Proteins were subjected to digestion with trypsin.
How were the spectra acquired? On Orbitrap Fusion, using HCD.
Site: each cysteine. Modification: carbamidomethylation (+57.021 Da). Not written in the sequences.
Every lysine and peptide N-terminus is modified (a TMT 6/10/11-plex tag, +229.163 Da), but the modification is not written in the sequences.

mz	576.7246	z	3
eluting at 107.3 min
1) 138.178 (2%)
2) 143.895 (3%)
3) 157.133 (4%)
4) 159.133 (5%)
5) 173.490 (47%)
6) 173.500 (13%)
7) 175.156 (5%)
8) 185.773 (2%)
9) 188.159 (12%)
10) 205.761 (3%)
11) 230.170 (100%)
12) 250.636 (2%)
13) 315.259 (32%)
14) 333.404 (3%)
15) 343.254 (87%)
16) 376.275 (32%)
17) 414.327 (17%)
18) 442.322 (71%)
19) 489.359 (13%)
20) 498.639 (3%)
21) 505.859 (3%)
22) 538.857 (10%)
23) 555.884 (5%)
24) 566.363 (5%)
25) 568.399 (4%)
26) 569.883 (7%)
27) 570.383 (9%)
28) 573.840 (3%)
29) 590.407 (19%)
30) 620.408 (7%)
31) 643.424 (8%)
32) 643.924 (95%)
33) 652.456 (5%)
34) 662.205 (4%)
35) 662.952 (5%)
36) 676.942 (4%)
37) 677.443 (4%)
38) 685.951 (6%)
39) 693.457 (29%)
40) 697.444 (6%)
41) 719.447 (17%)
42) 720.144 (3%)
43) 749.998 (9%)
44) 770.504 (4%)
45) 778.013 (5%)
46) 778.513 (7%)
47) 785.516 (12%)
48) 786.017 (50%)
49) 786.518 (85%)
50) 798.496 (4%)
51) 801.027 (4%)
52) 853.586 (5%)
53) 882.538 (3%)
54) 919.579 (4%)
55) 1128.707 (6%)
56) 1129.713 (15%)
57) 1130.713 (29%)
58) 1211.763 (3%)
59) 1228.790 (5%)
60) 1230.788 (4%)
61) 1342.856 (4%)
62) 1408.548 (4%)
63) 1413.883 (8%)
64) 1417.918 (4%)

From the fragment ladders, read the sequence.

Neutral precursor mass: 1727.152 Da, from m/z 576.7246 at charge 3+.

Series: y; read from: C-terminus; start: water plus a proton (19.018):
y1 376.275: +357.257 = K(+229.16)
y2 489.359: +113.084 = L/I
y3 590.407: +101.048 = T
y4 719.447: +129.040 = E
Taking the last y ion from MH+ leaves 1008.71 = unidentified residues

b series, N-terminal end first, starting from the mass of a proton (1.007):
b1 343.254: +342.247 = L/I with the terminal +229.16
b2 442.322: +99.068 = V
b4 652.456: +210.134 = a gap that fits L/I + P (order open)

Across the two ladders, b 652.456 to the complement of y 719.447: 357.26 = K(+229.16)

Partial sequence: LV[210.134 Da]KETLK. Leu and Ile weigh the same, so both are written L.

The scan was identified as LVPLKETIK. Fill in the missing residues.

PL accounts for the 210.134 gap (calc. 210.137).
Calculated mass 1727.153 Da; observed 1727.152 Da.

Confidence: 0.99
Labelled peaks: 376.275 -> y1, 489.359 -> y2, 590.407 -> y3, 719.447 -> y4, 538.857 -> y5++, 643.924 -> y7++, 693.457 -> y8++, 343.254 -> b1, 442.322 -> b2, 652.456 -> b4, 569.883 -> b6++, 620.408 -> b7++, 676.942 -> b8++, 315.259 -> a1, 414.327 -> a2, 568.399 -> internal PLK, 697.444 -> internal PLKE, 798.496 -> internal PLKET, 230.170 -> whole tag, 570.383 -> b6++ M+1, 677.443 -> b8++ M+1